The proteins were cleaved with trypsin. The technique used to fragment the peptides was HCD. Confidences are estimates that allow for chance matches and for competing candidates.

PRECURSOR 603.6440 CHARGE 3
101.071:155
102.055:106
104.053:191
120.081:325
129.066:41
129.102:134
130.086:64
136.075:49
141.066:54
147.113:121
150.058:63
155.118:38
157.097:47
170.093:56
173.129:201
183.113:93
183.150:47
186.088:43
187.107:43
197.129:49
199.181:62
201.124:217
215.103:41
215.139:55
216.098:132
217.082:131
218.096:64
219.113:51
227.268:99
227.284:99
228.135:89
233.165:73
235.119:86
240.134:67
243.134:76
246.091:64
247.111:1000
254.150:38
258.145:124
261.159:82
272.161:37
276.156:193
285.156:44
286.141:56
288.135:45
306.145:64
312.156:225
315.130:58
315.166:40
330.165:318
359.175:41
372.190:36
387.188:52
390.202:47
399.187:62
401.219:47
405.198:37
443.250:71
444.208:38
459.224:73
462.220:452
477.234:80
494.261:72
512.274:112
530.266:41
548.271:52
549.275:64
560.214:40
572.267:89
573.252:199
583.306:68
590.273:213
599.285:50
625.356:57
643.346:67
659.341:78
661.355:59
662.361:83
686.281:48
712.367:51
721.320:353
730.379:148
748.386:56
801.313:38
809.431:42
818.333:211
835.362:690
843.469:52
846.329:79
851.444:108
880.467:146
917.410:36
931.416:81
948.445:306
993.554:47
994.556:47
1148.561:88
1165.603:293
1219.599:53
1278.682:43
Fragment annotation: 101.071 -> Q immonium, 102.055 -> E immonium, 104.053 -> M immonium, 120.081 -> F immonium, 129.102 -> y1-18, 130.086 -> y1-17, 147.113 -> y1, 173.129 -> a2, 183.113 -> b2-18, 186.088 -> internal QG, 201.124 -> b2, 215.139 -> internal EL-28, 217.082 -> internal SE, 218.096 -> internal NM-28, 219.113 -> internal FA, 228.135 -> internal LN, 233.165 -> internal LF-28, 243.134 -> internal EL, 246.091 -> internal NM, 254.150 -> internal ASL-18, 258.145 -> y2-18, 261.159 -> internal LF, 272.161 -> internal ASL, 276.156 -> y2, 288.135 -> internal FAS-18, 306.145 -> internal FAS, 312.156 -> b3-18, 315.130 -> internal QGE, 330.165 -> b3, 359.175 -> internal LNM, 372.190 -> internal ELF-18, 387.188 -> y3-18, 390.202 -> internal ELF, 405.198 -> y3, 443.250 -> b4, 444.208 -> y4-18, 462.220 -> y4, 477.234 -> internal SELF, 572.267 -> y5-18, 573.252 -> y5-17, 590.273 -> y5, 643.346 -> b6-18, 661.355 -> b6, 721.320 -> y6, 730.379 -> b7-18, 748.386 -> b7, 818.333 -> y7-17, 835.362 -> y7, 843.469 -> b8-18, 931.416 -> y8-17, 948.445 -> y8, 1148.561 -> y10, 1219.599 -> y11
First choice: LSELFASLLNMQGEEK
Estimated confidence: firm
Modified residues: none
Theoretical neutral mass: 1807.9026 Da
Bond coverage: 14 of 15
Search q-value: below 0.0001
Measured neutral mass: 1807.910 Da
Stretches of unproven order: L1-S2